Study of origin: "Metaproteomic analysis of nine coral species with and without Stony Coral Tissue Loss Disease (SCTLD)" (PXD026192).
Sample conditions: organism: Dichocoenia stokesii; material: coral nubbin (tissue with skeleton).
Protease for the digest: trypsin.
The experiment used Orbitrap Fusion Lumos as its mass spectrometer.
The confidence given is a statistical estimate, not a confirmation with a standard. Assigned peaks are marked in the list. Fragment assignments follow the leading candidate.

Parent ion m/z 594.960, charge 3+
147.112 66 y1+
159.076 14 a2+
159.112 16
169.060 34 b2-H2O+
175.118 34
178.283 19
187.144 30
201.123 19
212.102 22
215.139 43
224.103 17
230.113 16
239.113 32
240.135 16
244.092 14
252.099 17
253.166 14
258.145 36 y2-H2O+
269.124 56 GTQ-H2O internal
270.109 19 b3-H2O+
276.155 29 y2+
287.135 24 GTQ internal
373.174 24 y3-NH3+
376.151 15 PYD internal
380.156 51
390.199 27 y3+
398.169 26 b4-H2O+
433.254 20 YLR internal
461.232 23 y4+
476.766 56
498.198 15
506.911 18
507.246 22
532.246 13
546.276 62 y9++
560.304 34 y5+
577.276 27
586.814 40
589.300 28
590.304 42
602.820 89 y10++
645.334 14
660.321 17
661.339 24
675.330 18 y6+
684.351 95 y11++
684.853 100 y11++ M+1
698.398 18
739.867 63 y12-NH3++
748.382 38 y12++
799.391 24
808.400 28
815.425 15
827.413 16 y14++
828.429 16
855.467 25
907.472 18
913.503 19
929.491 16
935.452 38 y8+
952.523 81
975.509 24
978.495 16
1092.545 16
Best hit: EGTQYLRPYDVANEK
Confidence: 0.99
Alternative assignments: none close
Elemental formula: C78H119N21O27
Calculated monoisotopic mass: 1781.8584 Da
Intensity explained: 49%
Backbone bonds with an ion: 12 of 14
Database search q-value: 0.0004
Neutral mass: 1781.858 Da
Order taken from the database: G2-T3, P8-Y9